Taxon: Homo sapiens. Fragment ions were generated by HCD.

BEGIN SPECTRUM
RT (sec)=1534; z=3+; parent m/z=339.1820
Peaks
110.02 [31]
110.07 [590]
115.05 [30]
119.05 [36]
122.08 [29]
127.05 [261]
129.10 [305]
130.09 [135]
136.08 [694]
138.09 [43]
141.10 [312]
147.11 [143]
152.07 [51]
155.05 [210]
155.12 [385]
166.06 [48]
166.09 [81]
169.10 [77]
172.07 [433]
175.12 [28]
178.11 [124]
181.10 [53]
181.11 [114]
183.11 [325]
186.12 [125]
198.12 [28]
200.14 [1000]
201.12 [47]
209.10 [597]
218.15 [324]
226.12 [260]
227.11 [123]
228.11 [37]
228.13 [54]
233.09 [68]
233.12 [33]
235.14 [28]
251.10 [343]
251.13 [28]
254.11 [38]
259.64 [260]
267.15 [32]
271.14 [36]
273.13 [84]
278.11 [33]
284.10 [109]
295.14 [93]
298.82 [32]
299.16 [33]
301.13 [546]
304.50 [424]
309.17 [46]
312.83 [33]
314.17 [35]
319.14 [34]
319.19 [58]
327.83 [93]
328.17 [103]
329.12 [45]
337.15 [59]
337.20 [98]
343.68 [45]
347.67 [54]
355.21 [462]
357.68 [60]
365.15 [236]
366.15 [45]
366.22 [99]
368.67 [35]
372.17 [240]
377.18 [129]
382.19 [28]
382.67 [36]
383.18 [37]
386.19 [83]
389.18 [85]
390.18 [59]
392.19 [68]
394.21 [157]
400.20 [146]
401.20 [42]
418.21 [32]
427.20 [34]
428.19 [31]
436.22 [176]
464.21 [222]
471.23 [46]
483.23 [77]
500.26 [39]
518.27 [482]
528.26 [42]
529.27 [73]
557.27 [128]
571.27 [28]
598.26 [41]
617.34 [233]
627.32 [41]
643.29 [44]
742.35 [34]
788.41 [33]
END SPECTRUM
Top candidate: NLGNVYHAK
Posterior probability: 0.50
Other contenders: NIGNVYHAK 0.50
Observed mass: 1014.524 Da
Peak assignments (first sequence): a2+ (200.14) | imm. Y (136.08) | imm. H (110.07) | y4+ (518.27) | y3+ (355.21) | y2+ (218.15) | y1-H2O+ (129.10) | y4++ (259.64) | internal YHA (372.17) | y5+ (617.34) | internal VYH (400.20) | y1+ (147.11) | y1-NH3+ (130.09) | internal NVY (377.18) | y3++ (178.11) | y3-H2O+ (337.20) | y7-NH3++ (386.19) | y6-NH3++ (357.68) | b2+ (228.13) | y2-NH3+ (201.12) | internal VYHA (471.23) | y5++ (309.17) | y4-H2O+ (500.26) | internal GNV (271.14) | y7+ (788.41) | b3-H2O+ (267.15) | y4-NH3++ (251.13)